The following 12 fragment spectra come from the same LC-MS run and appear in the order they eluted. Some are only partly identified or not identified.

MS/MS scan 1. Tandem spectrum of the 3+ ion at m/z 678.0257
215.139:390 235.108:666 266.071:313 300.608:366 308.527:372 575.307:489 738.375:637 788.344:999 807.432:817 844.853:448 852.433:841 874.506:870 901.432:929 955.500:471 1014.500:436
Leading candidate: ITTIFSQINILDFEYSK, probability 90%
Interpreted peaks:
y6: 788.344
y7: 901.432
y8: 1014.500
b2: 215.139

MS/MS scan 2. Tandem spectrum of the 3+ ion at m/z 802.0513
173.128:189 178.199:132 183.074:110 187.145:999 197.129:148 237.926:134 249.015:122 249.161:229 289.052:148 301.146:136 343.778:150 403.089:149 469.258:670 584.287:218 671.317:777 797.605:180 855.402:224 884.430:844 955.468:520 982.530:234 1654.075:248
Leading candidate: WDNPVLYLGYNNANVSDFFR, probability 90%
Interpreted peaks:
y3: 469.258
y4: 584.287
y5: 671.317
y7: 884.430
y8: 955.468
int. PV: 197.129

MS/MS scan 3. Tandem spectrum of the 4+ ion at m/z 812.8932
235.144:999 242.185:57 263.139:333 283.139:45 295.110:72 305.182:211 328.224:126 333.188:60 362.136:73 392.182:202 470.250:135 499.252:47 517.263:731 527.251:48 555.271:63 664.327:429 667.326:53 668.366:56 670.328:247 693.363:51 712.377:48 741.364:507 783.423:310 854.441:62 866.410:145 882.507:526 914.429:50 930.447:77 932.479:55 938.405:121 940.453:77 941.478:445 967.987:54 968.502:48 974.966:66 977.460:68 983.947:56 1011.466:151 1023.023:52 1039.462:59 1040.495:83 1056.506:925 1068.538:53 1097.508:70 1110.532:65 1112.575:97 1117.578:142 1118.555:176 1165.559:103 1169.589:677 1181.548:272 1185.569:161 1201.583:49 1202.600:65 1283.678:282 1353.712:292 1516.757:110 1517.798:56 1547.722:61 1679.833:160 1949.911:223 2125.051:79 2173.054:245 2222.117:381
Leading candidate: TLLKPDDVM[Oxidation]DGVASM[Oxidation]IHEVGIEAMFPDGTK, probability 85%
Interpreted peaks:
y3: 305.182
y5: 517.263
y6: 664.327
y8: 866.410
y11: 1165.559
y18(2+): 974.966
y21(2+): 1110.532
b3: 328.224
b7: 783.423
b8: 882.507
b11: 1201.583
y5-H2O: 499.252
y17-H2O(2+): 930.447
b21-H2O(2+): 1118.555
Looks chimeric with: YVEYSLYYALIDSLAAEHSAR [z=3] - b2 263.139, y3 333.188, b3 392.182, y4 470.250, y6 670.328, y7 741.364, y9 941.478, y10 1056.506, y11 1169.589, y13 1353.712, y15 1679.833

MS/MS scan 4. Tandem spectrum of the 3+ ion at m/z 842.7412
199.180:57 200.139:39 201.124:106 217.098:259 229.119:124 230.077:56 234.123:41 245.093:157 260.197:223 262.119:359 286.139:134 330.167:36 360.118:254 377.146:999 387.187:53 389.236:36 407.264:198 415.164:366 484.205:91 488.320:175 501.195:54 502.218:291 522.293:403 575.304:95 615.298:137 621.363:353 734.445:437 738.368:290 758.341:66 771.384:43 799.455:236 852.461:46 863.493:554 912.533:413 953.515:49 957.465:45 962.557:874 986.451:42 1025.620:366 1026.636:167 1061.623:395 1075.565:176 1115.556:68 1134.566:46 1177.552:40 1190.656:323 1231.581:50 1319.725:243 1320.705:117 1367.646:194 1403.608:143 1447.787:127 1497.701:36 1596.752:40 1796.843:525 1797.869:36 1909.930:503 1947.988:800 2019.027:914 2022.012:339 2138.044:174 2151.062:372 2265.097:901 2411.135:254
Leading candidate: FNDMAGNEEAKEEVVEIVDFLK, probability 99%
Interpreted peaks:
y2: 260.197
y3: 407.264
y4: 522.293
y5: 621.363
y6: 734.445
y7: 863.493
y8: 962.557
y9: 1061.623
y10: 1190.656
y17: 1947.988
y18: 2019.027
y20: 2265.097
b2: 262.119
b3: 377.146
b2-NH3: 245.093
b3-NH3: 360.118
a2: 234.123
int. AK: 200.139
int. EV-CO: 201.124
int. EV: 229.119
int. ND: 230.077
Looks chimeric with: LGDTDLIAEVEHDYTIYGEELK [z=3] - b3 286.139, b4 387.187, b5 502.218, y5 575.304, b6 615.298, y6 738.368, y9 1115.556, y11 1367.646, y17 2022.012

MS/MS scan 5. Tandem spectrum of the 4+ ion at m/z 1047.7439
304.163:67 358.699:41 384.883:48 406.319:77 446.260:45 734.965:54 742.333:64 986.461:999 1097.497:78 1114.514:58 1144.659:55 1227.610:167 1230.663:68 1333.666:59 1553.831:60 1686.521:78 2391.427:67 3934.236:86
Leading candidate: AVEYYNQNEAGTLSYHSLSGNTETFLAIQPFDFFEGK, probability 60%
Interpreted peaks:
y6: 742.333
y8: 986.461
y9: 1114.514
y10: 1227.610
y9-NH3: 1097.497

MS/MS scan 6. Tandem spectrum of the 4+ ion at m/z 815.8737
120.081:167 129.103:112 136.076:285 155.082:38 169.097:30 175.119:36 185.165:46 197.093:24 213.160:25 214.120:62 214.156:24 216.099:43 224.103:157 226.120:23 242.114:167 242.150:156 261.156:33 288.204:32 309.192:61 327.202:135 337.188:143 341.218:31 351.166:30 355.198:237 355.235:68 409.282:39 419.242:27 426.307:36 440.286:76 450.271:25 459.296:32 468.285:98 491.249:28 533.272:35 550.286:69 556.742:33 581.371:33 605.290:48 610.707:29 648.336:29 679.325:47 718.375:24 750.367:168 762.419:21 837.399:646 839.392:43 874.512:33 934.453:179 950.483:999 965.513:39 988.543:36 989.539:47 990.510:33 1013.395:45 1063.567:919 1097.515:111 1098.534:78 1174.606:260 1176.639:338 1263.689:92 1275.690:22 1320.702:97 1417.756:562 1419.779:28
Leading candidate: FAYSHYDEVSQMVIAATSYYTDINTENK, probability 90%
Interpreted peaks:
y2: 261.156
y4: 491.249
y5: 605.290
y6: 718.375
y8: 934.453
y9: 1097.515
b8: 1013.395
b9(2+): 556.742
y1-H2O: 129.103
imm. F: 120.081
imm. Y: 136.076
Looks chimeric with: VNPGSIILSAEMMLR [z=2] - y1 175.119, b2 214.120, y2 288.204, y3 419.242, y4 550.286, y5 679.325, y6 750.367, y7 837.399, y8 950.483, y9 1063.567, y11 1263.689, y12 1320.702, y13 1417.756

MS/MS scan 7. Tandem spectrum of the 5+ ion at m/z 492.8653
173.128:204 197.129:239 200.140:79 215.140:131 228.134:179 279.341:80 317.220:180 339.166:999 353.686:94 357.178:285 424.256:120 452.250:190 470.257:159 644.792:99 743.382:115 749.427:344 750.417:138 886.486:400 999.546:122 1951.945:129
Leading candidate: EINLYQSLLNLC[Carbamidomethyl]LHEGFVGIK, probability 90%
Interpreted peaks:
y3: 317.220
y7: 749.427
y8: 886.486
y9: 999.546
y13(2+): 750.417
b3: 357.178
b4: 470.257
b3-H2O: 339.166
b4-H2O: 452.250
b6-H2O: 743.382
a2: 215.140
int. IN-CO: 200.140
int. IN: 228.134

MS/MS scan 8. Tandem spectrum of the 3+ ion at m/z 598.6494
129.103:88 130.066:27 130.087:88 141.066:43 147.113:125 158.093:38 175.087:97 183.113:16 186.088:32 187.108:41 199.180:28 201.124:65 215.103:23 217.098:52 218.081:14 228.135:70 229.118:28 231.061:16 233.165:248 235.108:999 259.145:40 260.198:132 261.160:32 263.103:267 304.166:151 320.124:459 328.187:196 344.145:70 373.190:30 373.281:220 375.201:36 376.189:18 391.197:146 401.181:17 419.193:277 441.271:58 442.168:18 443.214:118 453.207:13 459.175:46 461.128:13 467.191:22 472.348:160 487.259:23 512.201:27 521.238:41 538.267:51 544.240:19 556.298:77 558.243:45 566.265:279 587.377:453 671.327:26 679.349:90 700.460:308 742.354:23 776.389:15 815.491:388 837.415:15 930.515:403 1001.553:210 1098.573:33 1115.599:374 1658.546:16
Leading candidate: DFDVFINADGIDVLIK, probability 90%
Interpreted peaks:
y1: 147.113
y2: 260.198
y3: 373.281
y4: 472.348
y5: 587.377
y6: 700.460
b2: 263.103
y1-H2O: 129.103
y1-NH3: 130.087
a2: 235.108
int. IDV: 328.187
int. FIN: 375.201
int. IDVL: 441.271

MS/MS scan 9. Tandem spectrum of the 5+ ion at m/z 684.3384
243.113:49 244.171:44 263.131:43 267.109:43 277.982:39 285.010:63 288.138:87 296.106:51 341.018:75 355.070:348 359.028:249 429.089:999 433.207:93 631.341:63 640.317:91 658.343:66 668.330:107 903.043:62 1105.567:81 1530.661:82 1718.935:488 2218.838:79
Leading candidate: GMVLGQALDC[Carbamidomethyl]YFENTPLNLEQLTFLHEHK, probability 60%
Interpreted peaks:
y14: 1718.935
y18(2+): 1105.567
b3: 288.138
b7-NH3: 640.317

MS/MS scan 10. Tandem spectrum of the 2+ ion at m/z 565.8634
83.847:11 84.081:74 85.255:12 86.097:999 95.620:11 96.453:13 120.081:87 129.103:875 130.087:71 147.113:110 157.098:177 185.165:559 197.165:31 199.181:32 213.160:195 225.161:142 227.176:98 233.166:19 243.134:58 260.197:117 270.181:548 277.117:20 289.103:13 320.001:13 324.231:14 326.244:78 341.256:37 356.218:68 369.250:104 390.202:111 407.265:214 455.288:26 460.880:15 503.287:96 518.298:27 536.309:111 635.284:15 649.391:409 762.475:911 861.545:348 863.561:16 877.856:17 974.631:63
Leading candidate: GVLVILEFLK, probability 99%
Interpreted peaks:
y1: 147.113
y2: 260.197
y3: 407.265
y4: 536.309
y5: 649.391
y6: 762.475
y7: 861.545
y8: 974.631
b2: 157.098
b3: 270.181
b4: 369.250
y1-NH3: 130.087
y4-H2O: 518.298
a2: 129.103
a4: 341.256
int. VL-CO: 185.165
int. IL-CO: 199.181
int. VL: 213.160
int. IL: 227.176
int. LE: 243.134
int. EF: 277.117
int. LVI: 326.244
int. ILE: 356.218
int. LEF: 390.202
int. VILE: 455.288
int. ILEF: 503.287
imm. K-NH3: 84.081
imm. L/I: 86.097
imm. F: 120.081

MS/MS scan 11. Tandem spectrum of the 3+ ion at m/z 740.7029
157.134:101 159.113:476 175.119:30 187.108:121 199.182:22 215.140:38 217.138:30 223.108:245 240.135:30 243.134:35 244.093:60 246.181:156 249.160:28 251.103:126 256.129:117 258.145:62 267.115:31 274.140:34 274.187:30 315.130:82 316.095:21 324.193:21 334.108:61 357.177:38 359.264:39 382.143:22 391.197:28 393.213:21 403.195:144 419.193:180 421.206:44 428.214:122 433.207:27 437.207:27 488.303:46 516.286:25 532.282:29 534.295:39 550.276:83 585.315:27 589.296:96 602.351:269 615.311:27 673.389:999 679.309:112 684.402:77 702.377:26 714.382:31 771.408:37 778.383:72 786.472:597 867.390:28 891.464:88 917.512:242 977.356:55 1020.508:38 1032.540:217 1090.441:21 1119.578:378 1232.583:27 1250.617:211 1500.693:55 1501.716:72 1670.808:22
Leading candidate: SVSYIGLSYMSDMLANEIVK, probability 99%
Interpreted peaks:
y2: 246.181
y3: 359.264
y4: 488.303
y5: 602.351
y6: 673.389
y7: 786.472
y8: 917.512
y9: 1032.540
y10: 1119.578
y11: 1250.617
y13: 1500.693
y15: 1670.808
b2: 187.108
b3: 274.140
b4: 437.207
b3-H2O: 256.129
b4-H2O: 419.193
b5-H2O: 532.282
b6-H2O: 589.296
b7-H2O: 702.377
a2: 159.113
int. EI-CO: 215.140
int. SY-CO: 223.108
int. GLS-H2O: 240.135
int. EI: 243.134
int. SY: 251.103
int. GLS: 258.145
int. ANE: 315.130
int. MSD-H2O: 316.095
int. MSD: 334.108
int. NEI: 357.177
int. SYM: 382.143
int. SYIG: 421.206
int. LANE: 428.214
Looks chimeric with: QDM[Oxidation]VDDQELLELVEM[Oxidation]EVR [z=3] - y1 175.119, b2 244.093, y2 274.187, y5 679.309, y7 891.464, b8 977.356, y8 1020.508, b9 1090.441

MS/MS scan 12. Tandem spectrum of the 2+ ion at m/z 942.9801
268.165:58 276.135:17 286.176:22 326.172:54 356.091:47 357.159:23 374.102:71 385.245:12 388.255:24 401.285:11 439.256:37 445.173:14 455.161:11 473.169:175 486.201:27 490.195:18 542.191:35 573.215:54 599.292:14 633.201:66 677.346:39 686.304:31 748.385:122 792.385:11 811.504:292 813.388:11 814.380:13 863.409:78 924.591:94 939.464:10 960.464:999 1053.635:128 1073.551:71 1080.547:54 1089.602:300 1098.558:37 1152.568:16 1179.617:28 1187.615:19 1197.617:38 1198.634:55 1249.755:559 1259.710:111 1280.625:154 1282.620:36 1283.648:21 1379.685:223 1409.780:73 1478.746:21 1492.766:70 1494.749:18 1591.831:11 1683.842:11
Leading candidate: C[Carbamidomethyl]SEVC[Carbamidomethyl]PVEIPLAELIR, probability 90%
Interpreted peaks:
y3: 401.285
y7: 811.504
y8: 924.591
y9: 1053.635
y11: 1249.755
y12: 1409.780
int. PVE: 326.172
int. VC[Carbamidomethyl]P: 357.159
int. PVEI: 439.256
int. EVC[Carbamidomethyl]P: 486.201

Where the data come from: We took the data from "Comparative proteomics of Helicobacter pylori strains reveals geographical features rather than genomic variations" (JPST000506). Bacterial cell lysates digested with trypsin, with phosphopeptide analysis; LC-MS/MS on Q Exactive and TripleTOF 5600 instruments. Recorded for this sample: organism: Helicobacter pylori. The digestion used trypsin.